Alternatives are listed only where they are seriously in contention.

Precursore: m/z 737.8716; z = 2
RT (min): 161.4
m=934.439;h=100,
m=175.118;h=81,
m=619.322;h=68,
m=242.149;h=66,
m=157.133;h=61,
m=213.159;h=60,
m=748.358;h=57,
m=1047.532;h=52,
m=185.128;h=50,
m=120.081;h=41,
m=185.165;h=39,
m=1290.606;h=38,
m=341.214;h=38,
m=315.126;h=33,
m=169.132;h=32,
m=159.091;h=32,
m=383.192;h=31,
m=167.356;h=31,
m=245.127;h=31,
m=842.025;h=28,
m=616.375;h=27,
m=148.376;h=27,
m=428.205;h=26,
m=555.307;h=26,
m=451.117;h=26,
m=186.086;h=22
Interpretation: IAGADLWEALMER
Probability: 99%
Close rivals: none
Formula: C65H103N17O20S
Theoretical neutral mass: 1473.7286 Da
Precursor error: +0.0 ppm
Matched intensity: 57%
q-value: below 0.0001
Order taken from the database: I1-A2, A4-D5, A9-E12
Peak identities: 157.133: a2, 159.091: imm(W), 175.118: y1, 185.128: b2, 242.149: b3, 315.126: internal-AGAD, 619.322: y5, 748.358: y6, 934.439: y7, 1047.532: y8, 1290.606: y11

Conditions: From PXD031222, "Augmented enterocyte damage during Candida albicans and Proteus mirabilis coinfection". Species listed for the study: Candida albicans and Proteus mirabilis HI4320. Digest: trypsin. The mass spectrometer used for acquisition was Q Exactive HF.